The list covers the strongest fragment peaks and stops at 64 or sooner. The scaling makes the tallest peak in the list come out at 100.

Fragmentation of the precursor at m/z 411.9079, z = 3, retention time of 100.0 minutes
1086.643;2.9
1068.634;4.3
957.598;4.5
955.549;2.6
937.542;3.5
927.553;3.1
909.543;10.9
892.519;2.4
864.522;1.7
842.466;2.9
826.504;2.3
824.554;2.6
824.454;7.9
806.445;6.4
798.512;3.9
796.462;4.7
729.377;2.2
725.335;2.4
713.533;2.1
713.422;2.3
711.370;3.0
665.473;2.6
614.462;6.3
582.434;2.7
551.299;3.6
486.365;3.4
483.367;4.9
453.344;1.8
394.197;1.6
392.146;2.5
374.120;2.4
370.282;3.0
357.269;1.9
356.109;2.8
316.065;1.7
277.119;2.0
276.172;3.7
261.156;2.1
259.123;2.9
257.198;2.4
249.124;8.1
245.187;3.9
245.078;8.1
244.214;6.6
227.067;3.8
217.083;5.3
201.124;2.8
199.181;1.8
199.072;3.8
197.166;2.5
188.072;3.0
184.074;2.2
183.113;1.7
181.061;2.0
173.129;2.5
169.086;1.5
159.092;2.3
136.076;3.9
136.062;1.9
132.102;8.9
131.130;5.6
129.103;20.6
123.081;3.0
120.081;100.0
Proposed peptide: FEDEVKKLLL (probable)
Modified residues: none
Elemental formula: C58H96N12O17
Theoretical neutral mass: 1232.7016 Da
Precursor error: +0.2 ppm
Explained intensity: 54%
Bonds covered: 8 of 9
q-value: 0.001
Protein: eIF5-mimic protein 2 (BZW1, Q7L1Q6)
Taxon: Homo sapiens
Stretches of unproven order: K7-L8
Explained peaks: Imm-F = 120.08, y1 = 132.10, int ED = 245.08, a2 = 249.12, y5 = 614.46, int ED-CO = 217.08, int KKLL = 483.37, y8 = 957.60, y9-H2O = 1068.63, y2 = 245.19, int ED-H2O = 227.07, y4 = 486.37, int KKL = 370.28, y9 = 1086.64, int EDE-H2O = 356.11, b3 = 392.15, int EDE = 374.12, int KK = 257.20, y6 = 713.53, b2 = 277.12, y6 2+ = 357.27

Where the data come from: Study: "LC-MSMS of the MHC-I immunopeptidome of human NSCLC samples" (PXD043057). The analysed material came from Homo sapiens. Recorded for this sample: material: lung tumor tissue; clinical group: non-small cell lung carcinoma; extract: MHC class I immunoprecipitation (W6/32), eluted peptides. Take into account that no protease digestion was applied to these peptides. The mass spectrometer was orbitrap.